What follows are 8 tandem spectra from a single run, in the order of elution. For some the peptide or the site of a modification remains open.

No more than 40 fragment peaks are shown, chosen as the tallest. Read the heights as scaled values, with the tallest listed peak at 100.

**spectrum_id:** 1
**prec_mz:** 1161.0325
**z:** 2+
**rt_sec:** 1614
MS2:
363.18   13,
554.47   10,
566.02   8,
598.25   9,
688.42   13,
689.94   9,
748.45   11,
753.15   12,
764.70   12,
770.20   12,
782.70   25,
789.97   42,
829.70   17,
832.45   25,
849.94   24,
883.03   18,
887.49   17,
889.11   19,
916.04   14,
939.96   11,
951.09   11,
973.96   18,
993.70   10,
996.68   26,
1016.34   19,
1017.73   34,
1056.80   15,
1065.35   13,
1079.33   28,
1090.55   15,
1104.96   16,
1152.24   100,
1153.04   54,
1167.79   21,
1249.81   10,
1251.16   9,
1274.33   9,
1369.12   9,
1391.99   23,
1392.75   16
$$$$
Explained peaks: -
Top hit: no confident match

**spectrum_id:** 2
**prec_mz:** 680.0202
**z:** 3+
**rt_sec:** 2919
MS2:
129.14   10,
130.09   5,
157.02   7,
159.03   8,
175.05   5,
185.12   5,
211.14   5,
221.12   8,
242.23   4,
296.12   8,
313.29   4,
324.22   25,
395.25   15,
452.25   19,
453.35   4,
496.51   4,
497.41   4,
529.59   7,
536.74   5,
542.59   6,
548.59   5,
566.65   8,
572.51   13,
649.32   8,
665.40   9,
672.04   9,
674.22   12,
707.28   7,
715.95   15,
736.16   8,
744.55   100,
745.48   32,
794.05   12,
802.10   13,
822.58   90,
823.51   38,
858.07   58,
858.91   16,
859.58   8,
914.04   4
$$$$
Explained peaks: {"y1+": 175.05, "y10++": 665.40, "y11++": 715.95, "y12++": 744.55, "y13++": 794.05, "y15++": 858.07, "y15+++": 572.51, "b2+": 211.14, "b3+": 324.22, "b4+": 395.25, "b5+": 452.25, "y2-H2O+": 313.29, "a3+": 296.12, "y14++ or b9+": 822.58, "prec-H2O+++": 674.22, "b5+ isotope": 453.35}
Top hit: [-17.0265]-QVIAGVGTLEQEHAQYRR
Probability: 0.99
Mods: cyclisation to pyroglutamate on the N-terminus
Error: -0.2 ppm
Share of listed intensity explained: 63%

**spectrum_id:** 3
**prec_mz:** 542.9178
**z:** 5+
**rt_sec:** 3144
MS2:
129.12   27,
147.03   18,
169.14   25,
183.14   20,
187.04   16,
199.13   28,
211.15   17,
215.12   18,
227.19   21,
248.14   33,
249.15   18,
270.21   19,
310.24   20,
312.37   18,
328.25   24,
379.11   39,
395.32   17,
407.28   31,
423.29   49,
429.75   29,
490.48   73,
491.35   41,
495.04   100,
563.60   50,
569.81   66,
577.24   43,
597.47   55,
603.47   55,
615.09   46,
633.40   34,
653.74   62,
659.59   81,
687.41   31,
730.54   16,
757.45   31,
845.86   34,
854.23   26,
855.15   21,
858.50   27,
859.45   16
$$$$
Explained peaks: -
Top hit: unknown

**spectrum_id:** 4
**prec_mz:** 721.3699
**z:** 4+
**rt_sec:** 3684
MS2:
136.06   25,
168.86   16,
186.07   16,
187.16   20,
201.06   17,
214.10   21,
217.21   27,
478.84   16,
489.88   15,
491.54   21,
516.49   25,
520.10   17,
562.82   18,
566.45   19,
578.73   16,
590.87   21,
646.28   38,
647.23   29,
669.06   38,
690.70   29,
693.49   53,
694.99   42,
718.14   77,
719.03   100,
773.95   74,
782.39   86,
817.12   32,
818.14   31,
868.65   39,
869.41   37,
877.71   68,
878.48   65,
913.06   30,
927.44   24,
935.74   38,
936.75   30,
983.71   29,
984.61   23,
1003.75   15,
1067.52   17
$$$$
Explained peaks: {"y9+": 1067.52, "y10++": 590.87, "y13++": 718.14, "y14++": 782.39, "y18+++": 669.06, "b2+": 214.10, "a2+": 186.07, "Imm-Y": 136.06}
Top hit: VNYWNSNVNEVQGVVIDQEGKVVHR
Probability: 0.80

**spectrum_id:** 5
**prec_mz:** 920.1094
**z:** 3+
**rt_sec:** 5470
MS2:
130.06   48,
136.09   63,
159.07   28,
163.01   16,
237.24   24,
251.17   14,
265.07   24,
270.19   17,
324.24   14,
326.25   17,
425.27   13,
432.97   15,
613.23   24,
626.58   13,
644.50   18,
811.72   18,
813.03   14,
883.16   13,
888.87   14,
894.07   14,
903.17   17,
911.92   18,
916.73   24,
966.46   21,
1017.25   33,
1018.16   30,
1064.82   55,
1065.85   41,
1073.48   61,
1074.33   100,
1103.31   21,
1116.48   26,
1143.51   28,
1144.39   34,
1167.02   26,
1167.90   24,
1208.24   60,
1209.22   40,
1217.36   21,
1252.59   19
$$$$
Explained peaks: {"y2+": 163.01, "y3+": 326.25, "y5+": 613.23, "y20++": 1103.31, "b2+": 324.24, "b3+": 425.27, "b16++": 916.73, "b17++": 966.46, "b18++": 1017.25, "b19++": 1073.48, "b20++": 1167.02, "b21++": 1217.36, "b19-H2O++": 1064.82, "b21-H2O++": 1208.24, "Imm-Y": 136.09, "Imm-W": 159.07}
Top hit: WHTQDLSFLSSSADRTVTLWTYSG
Probability: 0.90
Mods: none
Error: +1.1 ppm
Share of listed intensity explained: 44%

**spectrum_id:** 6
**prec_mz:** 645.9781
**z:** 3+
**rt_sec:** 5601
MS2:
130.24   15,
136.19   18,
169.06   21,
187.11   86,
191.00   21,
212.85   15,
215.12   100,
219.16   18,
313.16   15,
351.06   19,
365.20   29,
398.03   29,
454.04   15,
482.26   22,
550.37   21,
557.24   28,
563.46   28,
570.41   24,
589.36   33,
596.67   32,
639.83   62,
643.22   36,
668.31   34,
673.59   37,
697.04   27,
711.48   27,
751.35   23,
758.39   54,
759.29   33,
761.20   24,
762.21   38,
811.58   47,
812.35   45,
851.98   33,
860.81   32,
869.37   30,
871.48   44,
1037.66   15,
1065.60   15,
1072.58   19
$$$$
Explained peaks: {"y3+": 365.20, "y5+": 643.22, "y6+": 758.39, "y7+": 871.48, "b5+": 482.26, "b7+": 668.31, "b10+": 869.37, "b12+": 1065.60, "b4-H2O+": 351.06, "y6+ isotope": 759.29}
Top hit: VGDPLGESGGPVLDFMSMK
Probability: 0.90
Mods: none
Error: +0.4 ppm
Share of listed intensity explained: 25%

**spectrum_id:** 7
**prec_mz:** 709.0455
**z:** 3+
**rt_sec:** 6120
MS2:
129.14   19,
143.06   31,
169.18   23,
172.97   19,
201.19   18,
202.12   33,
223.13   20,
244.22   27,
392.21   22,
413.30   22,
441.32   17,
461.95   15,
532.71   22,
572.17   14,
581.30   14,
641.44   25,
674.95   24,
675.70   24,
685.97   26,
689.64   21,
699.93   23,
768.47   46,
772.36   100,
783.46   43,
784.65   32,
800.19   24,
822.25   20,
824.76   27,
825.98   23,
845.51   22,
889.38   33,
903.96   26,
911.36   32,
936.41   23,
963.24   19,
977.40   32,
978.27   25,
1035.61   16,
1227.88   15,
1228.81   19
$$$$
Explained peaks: -
Top hit: unidentified

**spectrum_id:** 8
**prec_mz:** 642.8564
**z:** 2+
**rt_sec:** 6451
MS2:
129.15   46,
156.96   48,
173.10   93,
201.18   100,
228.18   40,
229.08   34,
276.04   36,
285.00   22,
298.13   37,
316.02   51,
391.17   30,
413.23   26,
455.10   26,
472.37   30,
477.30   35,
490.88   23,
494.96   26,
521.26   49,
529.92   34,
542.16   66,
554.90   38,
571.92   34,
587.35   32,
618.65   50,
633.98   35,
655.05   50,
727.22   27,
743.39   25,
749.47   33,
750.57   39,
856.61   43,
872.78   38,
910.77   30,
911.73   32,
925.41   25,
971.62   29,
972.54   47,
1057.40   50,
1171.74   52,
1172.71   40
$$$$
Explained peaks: -
Top hit: not identified

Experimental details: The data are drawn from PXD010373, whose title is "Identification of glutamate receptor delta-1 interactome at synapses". The sample is from Mus musculus. The study maps proteins that bind the glutamate receptor delta-1 (GluD1) at developing synapses, to explain how it organises inhibitory synapses. GluD1 was immunoprecipitated from synaptic membrane fractions of postnatal day 15 mouse brains in three independent replicates, each compared with a control pull-down using total rabbit IgG. Conditions of this sample: strain: Swiss; material: brain synaptic membrane fraction; time: postnatal day 15; extract: immunoprecipitation, on-bead tryptic digest. The proteins were cleaved with trypsin. For these measurements the instrument was Orbitrap Fusion Lumos and fragmentation was done by HCD. Fragment m/z values are accurate only to about 0.5.